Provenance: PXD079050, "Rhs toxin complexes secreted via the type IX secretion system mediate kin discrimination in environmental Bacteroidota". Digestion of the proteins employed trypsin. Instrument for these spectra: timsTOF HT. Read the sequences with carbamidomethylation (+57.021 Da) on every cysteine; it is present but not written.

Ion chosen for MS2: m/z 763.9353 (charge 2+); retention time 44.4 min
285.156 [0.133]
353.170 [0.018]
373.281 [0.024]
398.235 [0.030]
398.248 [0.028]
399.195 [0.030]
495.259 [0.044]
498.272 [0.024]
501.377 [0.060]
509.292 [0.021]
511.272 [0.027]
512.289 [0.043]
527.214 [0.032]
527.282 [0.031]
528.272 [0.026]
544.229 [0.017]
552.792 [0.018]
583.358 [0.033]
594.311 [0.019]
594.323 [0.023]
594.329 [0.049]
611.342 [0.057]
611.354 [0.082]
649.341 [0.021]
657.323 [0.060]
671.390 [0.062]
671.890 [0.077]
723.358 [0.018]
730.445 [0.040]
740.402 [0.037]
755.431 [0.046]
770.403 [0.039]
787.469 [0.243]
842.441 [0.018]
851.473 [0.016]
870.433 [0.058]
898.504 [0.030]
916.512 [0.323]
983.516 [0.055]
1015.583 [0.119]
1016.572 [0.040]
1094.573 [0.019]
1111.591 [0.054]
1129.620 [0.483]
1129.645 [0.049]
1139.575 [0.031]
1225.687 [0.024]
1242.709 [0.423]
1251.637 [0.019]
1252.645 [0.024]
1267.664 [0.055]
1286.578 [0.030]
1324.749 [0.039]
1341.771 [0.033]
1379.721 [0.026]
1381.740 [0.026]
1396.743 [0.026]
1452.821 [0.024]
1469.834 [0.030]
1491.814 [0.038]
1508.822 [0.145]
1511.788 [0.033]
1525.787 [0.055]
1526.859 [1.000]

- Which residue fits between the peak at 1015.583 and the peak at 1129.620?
  The peaks are 114.037 apart, matching asparagine (N) with residue mass 114.043.

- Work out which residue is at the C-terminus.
  K, that is, lysine.

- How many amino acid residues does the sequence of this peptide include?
  Length: 14 residues.

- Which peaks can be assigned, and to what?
  285.156 → b(3)
373.281 → y(3)
398.235 → b(4)
495.259 → b(5)-NH3
501.377 → y(4)
512.289 → b(5)
583.358 → a(6)
594.323 → b(6)-NH3
611.354 → b(6)
671.390 → y(12) 2+
671.890 → y(12) 2+ isotope
730.445 → y(6)
740.402 → b(7)
787.469 → y(7)
898.504 → y(8)-H2O
916.512 → y(8)
1015.583 → y(9)
1129.620 → y(10)
1225.687 → y(11)-NH3
1242.709 → y(11)
1267.664 → b(12)
1324.749 → y(12)-NH3
1341.771 → y(12)
1452.821 → y(13)-NH3
1469.834 → y(13)
1526.859 → prec

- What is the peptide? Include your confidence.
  {"GQVINVEGNDKILK": 0.99}